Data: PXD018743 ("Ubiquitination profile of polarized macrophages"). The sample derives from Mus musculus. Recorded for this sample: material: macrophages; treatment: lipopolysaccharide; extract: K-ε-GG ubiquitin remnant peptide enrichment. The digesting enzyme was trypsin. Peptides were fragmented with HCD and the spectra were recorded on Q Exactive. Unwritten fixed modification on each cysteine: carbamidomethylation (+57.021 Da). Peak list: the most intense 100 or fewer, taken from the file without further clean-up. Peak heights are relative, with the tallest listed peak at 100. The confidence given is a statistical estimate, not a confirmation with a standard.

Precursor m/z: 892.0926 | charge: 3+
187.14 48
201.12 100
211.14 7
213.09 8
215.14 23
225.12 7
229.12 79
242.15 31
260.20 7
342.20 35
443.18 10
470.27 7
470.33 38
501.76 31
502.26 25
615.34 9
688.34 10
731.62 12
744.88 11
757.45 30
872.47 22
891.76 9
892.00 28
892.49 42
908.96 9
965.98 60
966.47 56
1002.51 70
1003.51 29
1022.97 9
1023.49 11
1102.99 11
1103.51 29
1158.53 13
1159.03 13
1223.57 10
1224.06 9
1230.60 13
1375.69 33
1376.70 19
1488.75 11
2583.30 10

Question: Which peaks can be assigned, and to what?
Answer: 260.20 (y2) | 187.14 (y3++) | 470.33 (y4) | 757.45 (y7) | 872.47 (y8) | 1375.69 (y11) | 688.34 (y11++) | 1488.75 (y12) | 744.88 (y12++) | 965.98 (y16++) | 1223.57 (y20++) | 229.12 (b2) | 342.20 (b3) | 470.27 (b4) | 1102.99 (b18++) | 1158.53 (y19-NH3++) | 201.12 (a2) | 211.14 (int. PL) | 213.09 (int. PD) | 242.15 (int. LQ) | 443.18 (int. PDTE) | 1159.03 (y19-NH3++ 13C) | 1224.06 (y20++ 13C) | 1376.70 (y11 13C)

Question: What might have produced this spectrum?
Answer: DILQCNPDTEICTK(+114.04)DGETPLIK
Reliability: 99%
Other contenders: none close

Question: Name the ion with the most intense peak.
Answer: m/z 201.12 is assigned as a2, that is, the first 2 residues (DI), charge 1+, minus CO.

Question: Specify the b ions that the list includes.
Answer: b2, b3, b4 and b18.